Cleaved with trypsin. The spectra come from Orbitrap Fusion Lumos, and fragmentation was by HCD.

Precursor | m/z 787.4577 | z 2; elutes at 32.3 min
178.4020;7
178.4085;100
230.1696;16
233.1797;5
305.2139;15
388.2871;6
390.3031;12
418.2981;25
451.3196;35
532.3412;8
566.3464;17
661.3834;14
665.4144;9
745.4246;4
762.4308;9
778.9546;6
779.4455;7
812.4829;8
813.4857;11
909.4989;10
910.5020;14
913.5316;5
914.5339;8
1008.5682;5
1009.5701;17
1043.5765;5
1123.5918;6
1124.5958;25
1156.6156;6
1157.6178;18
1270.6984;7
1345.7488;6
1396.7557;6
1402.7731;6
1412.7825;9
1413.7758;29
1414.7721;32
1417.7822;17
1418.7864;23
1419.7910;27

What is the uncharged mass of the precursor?
1572.901 Da, calculated as (m/z − 1.00728) × 2.

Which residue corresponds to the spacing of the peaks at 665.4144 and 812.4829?
The gap is 147.0685, which matches phenylalanine (F), residue mass 147.0684.

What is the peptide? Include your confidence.
[+304.2071]-INETFVDK[+304.2071]
ID confidence: firm, 99%

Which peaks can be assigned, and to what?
{"305.2139": "intact tag", "390.3031": "a1", "418.2981": "b1", "451.3196": "y1", "532.3412": "b2", "566.3464": "y2", "661.3834": "b3", "665.4144": "y3", "762.4308": "b4", "812.4829": "y4", "909.4989": "b5", "913.5316": "y5", "1008.5682": "b6", "1123.5918": "b7", "1156.6156": "y7"}

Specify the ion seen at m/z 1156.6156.
m/z 1156.6156 corresponds to y7, i.e. the last 7 residues (NETFVDK), charge 1+.

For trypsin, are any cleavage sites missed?
None.

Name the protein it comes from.
Peptidyl-prolyl cis-trans isomerase-like 4 (PPIL4, Q8WUA2), residues 139 to 146.

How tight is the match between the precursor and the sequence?
That is an error of 0.0 ppm, since the calculated m/z is 787.4577.